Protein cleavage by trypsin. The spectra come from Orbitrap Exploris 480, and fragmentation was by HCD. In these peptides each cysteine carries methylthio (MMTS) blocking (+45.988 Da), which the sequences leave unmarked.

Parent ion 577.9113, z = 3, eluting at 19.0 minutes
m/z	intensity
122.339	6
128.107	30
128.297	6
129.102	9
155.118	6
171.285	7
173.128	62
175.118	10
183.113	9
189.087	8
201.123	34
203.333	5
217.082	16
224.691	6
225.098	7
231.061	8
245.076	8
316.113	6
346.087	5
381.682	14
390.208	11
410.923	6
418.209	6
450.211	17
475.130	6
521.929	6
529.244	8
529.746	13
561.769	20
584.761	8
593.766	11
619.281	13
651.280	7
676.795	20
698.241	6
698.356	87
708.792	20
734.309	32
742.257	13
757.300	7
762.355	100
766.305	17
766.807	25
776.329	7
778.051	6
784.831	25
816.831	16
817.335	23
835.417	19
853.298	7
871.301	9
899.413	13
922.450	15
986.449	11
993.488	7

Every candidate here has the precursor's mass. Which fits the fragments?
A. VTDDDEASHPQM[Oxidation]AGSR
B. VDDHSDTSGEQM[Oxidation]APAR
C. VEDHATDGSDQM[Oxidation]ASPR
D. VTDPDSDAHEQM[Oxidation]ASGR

Which one? A, VTDDDEASHPQM[Oxidation]AGSR.

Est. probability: 99%
Assignments:
  173.128 a2
  175.118 y1
  183.113 b2-H2O
  189.087 int TD-CO
  201.123 b2
  217.082 int TD
  225.098 int SH
  231.061 int DD
  245.076 int DE
  316.113 int DEA
  346.087 int DDD
  381.682 y7^2
  390.208 y4
  418.209 y8-CH4SO^2
  450.211 y8^2
  475.130 int DDDE
  529.244 y10^2
  561.769 y11-CH4SO^2
  584.761 y11-H2O^2
  593.766 y11^2
  619.281 y12-CH4SO^2
  651.280 y12^2
  676.795 y13-CH4SO^2
  698.356 y7-CH4SO
  708.792 y13^2
  734.309 y14-CH4SO^2
  757.300 y14-H2O^2
  762.355 y7
  766.305 y14^2
  766.807 y14^2 iso1
  784.831 y15-CH4SO^2
  816.831 y15^2
  817.335 y15^2 iso1
  835.417 y8-CH4SO
  899.413 y8
  922.450 y9-CH4SO
  986.449 y9
  993.488 y10-CH4SO